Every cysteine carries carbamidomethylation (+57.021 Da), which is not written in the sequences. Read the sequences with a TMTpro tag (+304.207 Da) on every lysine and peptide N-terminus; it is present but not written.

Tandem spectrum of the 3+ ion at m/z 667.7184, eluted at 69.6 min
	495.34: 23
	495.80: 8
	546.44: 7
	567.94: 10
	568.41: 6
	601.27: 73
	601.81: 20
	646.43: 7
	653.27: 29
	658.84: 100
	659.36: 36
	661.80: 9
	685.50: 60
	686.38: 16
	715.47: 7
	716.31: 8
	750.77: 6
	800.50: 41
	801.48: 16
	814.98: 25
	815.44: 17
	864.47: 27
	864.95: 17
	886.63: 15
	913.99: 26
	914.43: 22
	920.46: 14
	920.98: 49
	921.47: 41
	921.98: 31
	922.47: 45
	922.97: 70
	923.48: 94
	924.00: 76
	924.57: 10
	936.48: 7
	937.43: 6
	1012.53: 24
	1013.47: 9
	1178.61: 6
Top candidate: GALSTVRPDDLAAGVVR
Estimated probability: 99%
Not ruled out: none
Calculated mass: 2000.1339 Da
Precursor mass error: -0.3 ppm
Share of listed intensity explained: 43%
Backbone bonds with an ion: 9 of 16
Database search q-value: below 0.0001
Source protein: acetyl-CoA C-acyltransferase (KY5_7306, A0A291QLH1)
Position in protein: 19-35
Observed mass: 2000.133 Da
Peaks accounted for:
mz,ion
495.34,b7^2
546.44,b3
601.27,b9^2
658.84,b10^2
661.80,precursor-H2O^3
685.50,y7
686.38,y7+i
715.47,b11^2
716.31,b5-H2O
750.77,b12^2
800.50,y8
801.48,y8+i
814.98,b14^2
864.47,b15^2
913.99,b16^2
1012.53,y10
1013.47,y10+i

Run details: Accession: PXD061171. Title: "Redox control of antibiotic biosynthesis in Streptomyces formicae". Material from Streptomyces formicae was analysed. Sample conditions: material: whole-cell biomass; medium: SFM agar; time: 5 days growth. The digestion used trypsin. Recorded with CID fragmentation (instrument: Orbitrap Eclipse). Fragment masses are of low resolution, good to about 0.5 m/z.